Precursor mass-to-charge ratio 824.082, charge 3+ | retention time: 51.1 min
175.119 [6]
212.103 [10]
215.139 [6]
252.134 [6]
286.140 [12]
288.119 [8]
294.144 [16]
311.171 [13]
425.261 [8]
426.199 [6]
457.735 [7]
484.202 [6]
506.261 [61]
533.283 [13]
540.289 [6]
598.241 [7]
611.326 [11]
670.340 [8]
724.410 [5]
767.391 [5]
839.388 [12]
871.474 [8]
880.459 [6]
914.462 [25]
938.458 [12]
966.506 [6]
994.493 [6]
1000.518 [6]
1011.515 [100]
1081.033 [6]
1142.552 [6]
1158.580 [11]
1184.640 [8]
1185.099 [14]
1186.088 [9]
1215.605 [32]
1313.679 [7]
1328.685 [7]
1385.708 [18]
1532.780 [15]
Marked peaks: 175.119 is y1, 212.103 is b2, 286.140 is int. GDI, 294.144 is b3-NH3, 311.171 is b3, 426.199 is b4, 457.735 is y8 2+, 484.202 is int. PVDGD, 506.261 is y9 2+, 533.283 is y5, 598.241 is b6, 670.340 is y6, 839.388 is b9, 880.459 is y17 2+, 914.462 is y8, 938.458 is b10, 1011.515 is y9, 1142.552 is b12, 1158.580 is y10, 1215.605 is y11, 1328.685 is y12, 1385.708 is y13, 1532.780 is y14
Putative peptide: NPVDGDIGAVFGLGFPPFHGGPFR
Confidence in the match: 98%
Modified residues: none
Elemental formula: C117H164N30O30
Theoretical neutral mass: 2469.2230 Da
Matched intensity: 77%
Cleavages seen: 16 of 23
Precursor neutral mass: 2469.224 Da

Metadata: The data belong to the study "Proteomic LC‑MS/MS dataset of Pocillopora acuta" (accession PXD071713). Source species: Pocillopora acuta. Sample details: material: whole larvae (pool of 10); time: stage 4 settler. The enzyme used for digestion was trypsin. Instrument: Q Exactive HF, HCD.